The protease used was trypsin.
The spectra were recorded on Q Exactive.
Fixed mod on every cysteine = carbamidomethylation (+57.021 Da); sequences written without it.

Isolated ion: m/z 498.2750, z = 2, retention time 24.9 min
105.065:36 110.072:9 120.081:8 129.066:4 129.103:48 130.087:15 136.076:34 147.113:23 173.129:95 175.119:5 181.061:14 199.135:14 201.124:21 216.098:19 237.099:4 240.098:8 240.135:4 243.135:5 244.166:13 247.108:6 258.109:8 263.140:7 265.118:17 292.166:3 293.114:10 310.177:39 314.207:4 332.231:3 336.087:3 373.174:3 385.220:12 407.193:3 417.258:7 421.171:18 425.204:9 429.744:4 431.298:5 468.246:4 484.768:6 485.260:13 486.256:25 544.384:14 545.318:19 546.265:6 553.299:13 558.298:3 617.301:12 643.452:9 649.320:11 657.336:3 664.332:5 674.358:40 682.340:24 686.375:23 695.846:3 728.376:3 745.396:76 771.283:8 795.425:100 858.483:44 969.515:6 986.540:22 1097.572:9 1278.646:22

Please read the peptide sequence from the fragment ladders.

The precursor ion at m/z 498.2750 carries charge 2+, so its neutral mass is 994.535 Da.

Beginning at water plus a proton (19.018), read the y ions from the C-terminus:
y1 147.113: +128.095 = K
y2 310.177: +163.064 = Y
y3 425.204: +115.027 = D
y4 553.299: +128.095 = K
y5 682.340: +129.041 = E
y6 795.425: +113.085 = L/I
The gap from the last y ion to the whole peptide (MH+) is 200.12, which corresponds to possibly L/I + S, or T + V

From a start of one proton (1.007), the b ions read from the N-terminal end:
b2 201.124: +200.117 = possibly L/I + S, or T + V
b3 314.207: +113.083 = L/I
b? 686.375: +372.168 = perhaps W + W
Last b -> MH+ - H2O (whole peptide): 291.16 = possibly K + Y

From these steps alone: <200.117>LEKDYK. L is written for L/I.

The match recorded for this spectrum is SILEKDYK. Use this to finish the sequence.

SI accounts for the 200.117 gap (calc. 200.116).
Its calculated mass is 994.534 Da, and the precursor gives 994.535.

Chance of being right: 99%
Matched peaks: 147.113 y1 +K, 310.177 y2 +Y, 425.204 y3 +D, 553.299 y4 +K, 682.340 y5 +E, 795.425 y6 +L, 201.124 b2 +SI, 314.207 b3 +L, 686.375 b6 +EKD, 129.103 y1-H2O, 130.087 y1-NH3, 292.166 y2-H2O, 407.193 y3-H2O, 664.332 y5-H2O, 173.129 a2, 373.174 internal EKD, 486.256 internal LEKD, 136.076 Y immonium
Likely also present: SQYEQLAEQNRK (3+, m/z 498.58): 216.098 b2, 417.258 y3, 545.318 y4, 674.358 y5, 745.396 y6, 858.483 y7, 986.540 y8, 1278.646 y10